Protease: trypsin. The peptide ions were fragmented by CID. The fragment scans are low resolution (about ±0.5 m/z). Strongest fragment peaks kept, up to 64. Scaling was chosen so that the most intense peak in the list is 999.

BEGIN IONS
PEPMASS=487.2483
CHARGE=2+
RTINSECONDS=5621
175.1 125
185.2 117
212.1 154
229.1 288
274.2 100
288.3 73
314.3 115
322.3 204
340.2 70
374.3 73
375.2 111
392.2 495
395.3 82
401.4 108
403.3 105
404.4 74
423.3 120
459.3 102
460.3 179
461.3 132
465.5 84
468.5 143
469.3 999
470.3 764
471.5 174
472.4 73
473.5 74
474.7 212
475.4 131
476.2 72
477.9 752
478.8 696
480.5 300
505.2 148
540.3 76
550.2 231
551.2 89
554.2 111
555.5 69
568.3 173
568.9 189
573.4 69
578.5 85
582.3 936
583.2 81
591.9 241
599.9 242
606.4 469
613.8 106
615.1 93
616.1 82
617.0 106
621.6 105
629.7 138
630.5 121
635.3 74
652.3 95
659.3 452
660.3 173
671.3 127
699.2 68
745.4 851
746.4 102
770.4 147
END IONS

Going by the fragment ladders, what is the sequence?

Precursor at m/z 487.2483 and 2+, hence neutral mass 972.482 Da.

y series | from C-terminus | start H2O + H+ (19.018):
y1 175.1: +156.1 = R
y2 322.3: +147.2 = F
y3 469.3: +147.0 = F
y4 582.3: +113.0 = L/I
y5 745.4: +163.1 = Y
From the last y ion to the whole peptide (MH+): 228.1 = a mass that would fit D + L/I, or E + V, or M + P, or N + N

From a start of one proton (1.007), the b ions read from the N-terminal end:
b2 229.1: +228.1 = a mass that would fit D + L/I, or E + V, or M + P, or N + N
b3 392.2: +163.1 = Y
b4 505.2: +113.0 = L/I
b5 652.3: +147.1 = F
MH+ - H2O - last b ion: 303.2 = a mass that would fit F + R, or M(+15.99) + R

Result: <gap 228.1>YLFFR, incomplete where a mass is shown. Leu and Ile weigh the same, so both are written L.

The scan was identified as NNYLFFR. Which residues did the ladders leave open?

228.1 = NN (calculated 228.086)
Total: 972.482 Da calculated, 972.482 Da from the precursor.

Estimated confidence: very strong
Assignments: 469.3 [y3+], 582.3 [y4+], 745.4 [y5+], 477.9 [precursor-H2O++], 392.2 [b3+], 229.1 [b2+], 322.3 [y2+], 212.1 [b2-NH3+], 505.2 [b4+], 175.1 [y1+], 375.2 [b3-NH3+], 746.4 [y5+ isotope], 652.3 [b5+], 583.2 [y4+ isotope], 635.3 [b5-NH3+], 374.3 [b3-H2O+]